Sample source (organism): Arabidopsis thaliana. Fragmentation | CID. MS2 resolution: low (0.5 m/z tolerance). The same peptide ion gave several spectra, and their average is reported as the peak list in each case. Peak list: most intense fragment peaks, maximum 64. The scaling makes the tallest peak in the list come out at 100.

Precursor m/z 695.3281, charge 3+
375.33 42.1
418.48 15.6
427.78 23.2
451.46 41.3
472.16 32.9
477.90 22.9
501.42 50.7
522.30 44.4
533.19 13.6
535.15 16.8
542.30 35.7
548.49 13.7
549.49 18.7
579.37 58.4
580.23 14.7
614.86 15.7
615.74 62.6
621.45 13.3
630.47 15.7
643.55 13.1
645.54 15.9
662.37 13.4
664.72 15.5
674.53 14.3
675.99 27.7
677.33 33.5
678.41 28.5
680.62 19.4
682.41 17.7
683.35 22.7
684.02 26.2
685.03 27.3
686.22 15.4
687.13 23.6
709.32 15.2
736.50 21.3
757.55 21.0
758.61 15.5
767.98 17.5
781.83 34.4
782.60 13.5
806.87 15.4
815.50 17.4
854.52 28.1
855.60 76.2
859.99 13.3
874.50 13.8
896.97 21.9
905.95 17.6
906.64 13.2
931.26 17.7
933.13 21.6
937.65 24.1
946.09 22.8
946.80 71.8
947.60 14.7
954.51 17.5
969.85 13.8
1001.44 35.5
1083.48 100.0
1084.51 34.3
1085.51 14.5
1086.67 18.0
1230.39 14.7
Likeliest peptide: [+304.2054]-SLGDNYEFC[+57.0215]N[+0.9840]GFTVR - firm
Elemental formula: C84[13C]7H134N23[15N]O30S; Monoisotopic mass: 2082.9624 Da; Matched intensity: 44%; Organism: Arabidopsis thaliana; Residues the ladder does not order: S1-D4, N5-Y6, C9-N10, V14-R15
Ions assigned:
375.33 42.1 "y(3)"
418.48 15.6 "?"
427.78 23.2 "y(7)²⁺"
451.46 41.3 "?"
472.16 32.9 "?"
477.90 22.9 "?"
501.42 50.7 "y(8)²⁺"
522.30 44.4 "y(4)"
533.19 13.6 "?"
535.15 16.8 "?"
542.30 35.7 "b(7)²⁺"
548.49 13.7 "?"
549.49 18.7 "?"
579.37 58.4 "y(5)"
580.23 14.7 "y(5) M+1"
614.86 15.7 "?"
615.74 62.6 "b(8)²⁺"
621.45 13.3 "?"
630.47 15.7 "?"
643.55 13.1 "?"
645.54 15.9 "?"
662.37 13.4 "?"
664.72 15.5 "?"
674.53 14.3 "?"
675.99 27.7 "?"
677.33 33.5 "b(4)"
678.41 28.5 "?"
680.62 19.4 "?"
682.41 17.7 "?"
683.35 22.7 "?"
684.02 26.2 "?"
685.03 27.3 "?"
686.22 15.4 "?"
687.13 23.6 "?"
709.32 15.2 "?"
736.50 21.3 "?"
757.55 21.0 "?"
758.61 15.5 "?"
767.98 17.5 "?"
781.83 34.4 "b(11)²⁺"
782.60 13.5 "?"
806.87 15.4 "?"
815.50 17.4 "?"
854.52 28.1 "y(7)"
855.60 76.2 "b(12)²⁺"
859.99 13.3 "?"
874.50 13.8 "?"
896.97 21.9 "b(13)-H2O²⁺"
905.95 17.6 "b(13)²⁺"
906.64 13.2 "?"
931.26 17.7 "?"
933.13 21.6 "?"
937.65 24.1 "?"
946.09 22.8 "?"
946.80 71.8 "?"
947.60 14.7 "?"
954.51 17.5 "b(6)"
969.85 13.8 "?"
1001.44 35.5 "y(8)"
1083.48 100.0 "b(7)"
1084.51 34.3 "b(7) M+1"
1085.51 14.5 "?"
1086.67 18.0 "?"
1230.39 14.7 "?"